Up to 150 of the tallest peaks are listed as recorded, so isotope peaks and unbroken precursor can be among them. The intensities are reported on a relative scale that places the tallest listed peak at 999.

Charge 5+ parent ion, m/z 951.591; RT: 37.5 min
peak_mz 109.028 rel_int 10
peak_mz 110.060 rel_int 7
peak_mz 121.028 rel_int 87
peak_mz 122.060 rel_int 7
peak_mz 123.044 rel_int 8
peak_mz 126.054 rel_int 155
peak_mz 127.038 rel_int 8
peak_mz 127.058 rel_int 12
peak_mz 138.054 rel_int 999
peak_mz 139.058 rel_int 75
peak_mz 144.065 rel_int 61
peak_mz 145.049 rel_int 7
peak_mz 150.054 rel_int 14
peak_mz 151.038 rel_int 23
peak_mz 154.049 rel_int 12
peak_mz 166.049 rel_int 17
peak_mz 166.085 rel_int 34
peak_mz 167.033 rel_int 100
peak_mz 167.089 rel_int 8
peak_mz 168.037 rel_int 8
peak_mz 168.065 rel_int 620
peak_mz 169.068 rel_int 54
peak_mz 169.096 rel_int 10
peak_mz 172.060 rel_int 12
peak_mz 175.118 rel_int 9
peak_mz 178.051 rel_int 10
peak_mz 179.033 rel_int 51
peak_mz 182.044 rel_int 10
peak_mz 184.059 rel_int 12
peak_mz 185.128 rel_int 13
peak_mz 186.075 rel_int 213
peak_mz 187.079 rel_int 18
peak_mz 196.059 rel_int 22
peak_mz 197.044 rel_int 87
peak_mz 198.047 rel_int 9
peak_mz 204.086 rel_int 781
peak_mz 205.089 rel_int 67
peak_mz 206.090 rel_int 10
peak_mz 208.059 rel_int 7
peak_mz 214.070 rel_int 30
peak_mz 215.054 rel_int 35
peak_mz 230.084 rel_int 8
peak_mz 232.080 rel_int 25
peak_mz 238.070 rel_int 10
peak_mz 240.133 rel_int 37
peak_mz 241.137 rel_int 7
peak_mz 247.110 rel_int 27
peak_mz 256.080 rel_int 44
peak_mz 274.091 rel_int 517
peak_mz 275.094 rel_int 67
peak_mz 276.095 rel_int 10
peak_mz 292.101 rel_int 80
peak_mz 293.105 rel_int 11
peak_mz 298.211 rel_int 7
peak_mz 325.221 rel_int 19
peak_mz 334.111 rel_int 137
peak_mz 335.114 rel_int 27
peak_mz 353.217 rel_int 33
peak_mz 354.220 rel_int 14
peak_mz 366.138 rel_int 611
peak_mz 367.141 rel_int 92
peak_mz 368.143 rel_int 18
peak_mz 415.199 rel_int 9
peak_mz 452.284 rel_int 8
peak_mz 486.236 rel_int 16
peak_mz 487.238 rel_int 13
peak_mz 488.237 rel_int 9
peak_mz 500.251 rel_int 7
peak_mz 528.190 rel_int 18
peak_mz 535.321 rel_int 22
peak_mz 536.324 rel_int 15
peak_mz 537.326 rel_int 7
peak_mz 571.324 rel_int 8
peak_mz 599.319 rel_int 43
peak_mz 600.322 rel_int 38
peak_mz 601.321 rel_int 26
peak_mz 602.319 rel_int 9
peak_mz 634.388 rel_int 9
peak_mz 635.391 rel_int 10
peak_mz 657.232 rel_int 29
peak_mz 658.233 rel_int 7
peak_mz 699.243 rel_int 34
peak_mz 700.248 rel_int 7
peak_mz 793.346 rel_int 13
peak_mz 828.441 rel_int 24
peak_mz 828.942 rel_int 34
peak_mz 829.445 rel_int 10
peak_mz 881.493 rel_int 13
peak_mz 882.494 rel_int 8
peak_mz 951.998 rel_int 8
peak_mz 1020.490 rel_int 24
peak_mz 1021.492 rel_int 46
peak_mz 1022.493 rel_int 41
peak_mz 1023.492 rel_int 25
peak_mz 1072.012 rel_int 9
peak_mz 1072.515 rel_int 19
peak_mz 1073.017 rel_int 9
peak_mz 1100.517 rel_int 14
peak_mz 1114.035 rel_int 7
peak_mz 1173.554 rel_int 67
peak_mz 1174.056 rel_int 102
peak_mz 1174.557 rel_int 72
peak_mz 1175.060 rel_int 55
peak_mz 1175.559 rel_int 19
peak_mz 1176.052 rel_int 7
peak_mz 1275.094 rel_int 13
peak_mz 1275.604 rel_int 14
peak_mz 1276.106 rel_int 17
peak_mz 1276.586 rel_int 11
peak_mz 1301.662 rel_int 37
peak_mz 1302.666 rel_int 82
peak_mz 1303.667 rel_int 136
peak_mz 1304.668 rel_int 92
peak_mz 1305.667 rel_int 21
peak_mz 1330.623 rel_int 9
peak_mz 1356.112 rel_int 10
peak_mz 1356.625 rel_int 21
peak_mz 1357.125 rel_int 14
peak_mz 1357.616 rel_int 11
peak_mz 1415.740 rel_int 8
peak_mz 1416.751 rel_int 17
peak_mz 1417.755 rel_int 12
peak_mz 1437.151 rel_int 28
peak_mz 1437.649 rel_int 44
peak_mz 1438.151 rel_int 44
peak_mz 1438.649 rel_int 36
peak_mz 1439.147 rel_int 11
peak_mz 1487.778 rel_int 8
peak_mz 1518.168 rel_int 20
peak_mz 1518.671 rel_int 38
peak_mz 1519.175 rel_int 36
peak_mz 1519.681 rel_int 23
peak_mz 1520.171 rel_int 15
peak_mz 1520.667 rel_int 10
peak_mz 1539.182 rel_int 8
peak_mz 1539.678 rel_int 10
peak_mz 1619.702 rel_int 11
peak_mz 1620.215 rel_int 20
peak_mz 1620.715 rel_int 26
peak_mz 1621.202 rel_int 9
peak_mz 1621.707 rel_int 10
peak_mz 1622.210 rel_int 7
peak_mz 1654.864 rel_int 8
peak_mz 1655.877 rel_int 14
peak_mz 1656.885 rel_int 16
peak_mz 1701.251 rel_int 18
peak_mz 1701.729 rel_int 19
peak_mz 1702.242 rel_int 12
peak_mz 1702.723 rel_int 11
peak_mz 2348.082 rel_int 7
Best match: no confident match
Measured neutral mass: 4752.919 Da

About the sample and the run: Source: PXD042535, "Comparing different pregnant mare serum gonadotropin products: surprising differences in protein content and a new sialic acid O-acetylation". Sample origin: Equus caballus. The study compares the protein composition and the site-specific N-glycosylation of four commercial pregnant mare serum gonadotropin (equine chorionic gonadotropin) products by proteomics. Each product is one run, analysed for protein identification and glycopeptides. Cleaved with trypsin. The peptides were measured on Q Exactive.